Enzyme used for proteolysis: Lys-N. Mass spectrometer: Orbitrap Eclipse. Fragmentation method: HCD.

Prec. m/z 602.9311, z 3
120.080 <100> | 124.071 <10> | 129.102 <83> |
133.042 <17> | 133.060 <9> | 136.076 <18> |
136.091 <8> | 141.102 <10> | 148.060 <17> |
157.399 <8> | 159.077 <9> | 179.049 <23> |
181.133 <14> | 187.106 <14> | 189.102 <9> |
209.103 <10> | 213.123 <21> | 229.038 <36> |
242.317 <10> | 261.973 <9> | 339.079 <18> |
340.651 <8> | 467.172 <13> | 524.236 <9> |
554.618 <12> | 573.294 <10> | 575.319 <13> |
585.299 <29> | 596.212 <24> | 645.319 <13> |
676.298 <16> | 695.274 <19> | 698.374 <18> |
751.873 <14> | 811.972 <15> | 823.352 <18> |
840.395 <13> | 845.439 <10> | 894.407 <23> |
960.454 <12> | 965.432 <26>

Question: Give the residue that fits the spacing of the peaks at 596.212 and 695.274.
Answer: For a gap of 99.062, the match is valine (V), with residue mass 99.068.

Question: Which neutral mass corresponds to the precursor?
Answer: First m/z − 1.00728, then × 3: 1805.771 Da.

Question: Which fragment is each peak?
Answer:
| m/z | ion |
|---|---|
| 179.049 | y1+ |
| 339.079 | y2+ |
| 467.172 | y3+ |
| 596.212 | y4+ |
| 695.274 | y5+ |
| 676.298 | b6+ |
| 823.352 | b7+ |
| 894.407 | b8+ |
| 965.432 | b9+ |
| 141.102 | b3-H2O++ |
| 120.080 | F immonium |
| 133.042 | C(cam) immonium |

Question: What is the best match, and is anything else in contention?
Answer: KAVM(ox)DDFAAFVEKC(cam)C(cam)
ID confidence: high

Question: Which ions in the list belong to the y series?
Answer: y1, y2, y3, y4 and y5.

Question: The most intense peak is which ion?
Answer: Assignment for m/z 120.080: F immonium, i.e. the immonium ion of phenylalanine.

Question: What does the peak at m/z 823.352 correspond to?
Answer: The peak at m/z 823.352 is the ion b7+, which here means the first 7 residues (KAVMDDF), charge 1+.